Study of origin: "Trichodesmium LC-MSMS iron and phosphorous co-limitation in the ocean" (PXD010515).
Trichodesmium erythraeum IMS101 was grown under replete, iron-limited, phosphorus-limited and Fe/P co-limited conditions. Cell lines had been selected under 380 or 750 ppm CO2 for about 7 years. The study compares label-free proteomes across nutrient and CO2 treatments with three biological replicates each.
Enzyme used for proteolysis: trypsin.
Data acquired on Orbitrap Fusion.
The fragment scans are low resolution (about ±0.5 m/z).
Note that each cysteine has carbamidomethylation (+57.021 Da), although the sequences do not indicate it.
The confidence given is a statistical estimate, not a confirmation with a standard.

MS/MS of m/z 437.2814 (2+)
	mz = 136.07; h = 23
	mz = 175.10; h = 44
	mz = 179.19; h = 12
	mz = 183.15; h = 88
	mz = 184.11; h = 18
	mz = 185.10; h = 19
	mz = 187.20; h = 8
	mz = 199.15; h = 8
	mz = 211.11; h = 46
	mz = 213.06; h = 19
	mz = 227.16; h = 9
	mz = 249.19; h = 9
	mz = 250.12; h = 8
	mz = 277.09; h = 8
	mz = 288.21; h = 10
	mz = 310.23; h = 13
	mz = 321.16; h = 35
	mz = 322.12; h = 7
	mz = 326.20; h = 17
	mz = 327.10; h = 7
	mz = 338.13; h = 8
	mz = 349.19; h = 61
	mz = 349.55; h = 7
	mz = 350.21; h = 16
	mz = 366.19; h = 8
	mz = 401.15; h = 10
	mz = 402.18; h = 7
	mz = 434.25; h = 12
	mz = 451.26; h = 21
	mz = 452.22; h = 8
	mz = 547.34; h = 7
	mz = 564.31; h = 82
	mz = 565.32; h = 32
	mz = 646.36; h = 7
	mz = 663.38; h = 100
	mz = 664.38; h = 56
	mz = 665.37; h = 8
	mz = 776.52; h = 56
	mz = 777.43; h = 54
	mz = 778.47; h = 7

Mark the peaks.
175.10  y1 +R
338.13  y2 +Y
451.26  y3 +I
564.31  y4 +L
663.38  y5 +V
776.52  y6 +L
211.11  b2 +PL
310.23  b3 +V
321.16  y2-17
434.25  y3-17
547.34  y4-17
646.36  y5-17
183.15  a2
136.07  imm. Y
452.22  y3 isotope
565.32  y4 isotope
664.38  y5 isotope

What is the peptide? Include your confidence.
PLVLIYR
Estimated confidence: 99%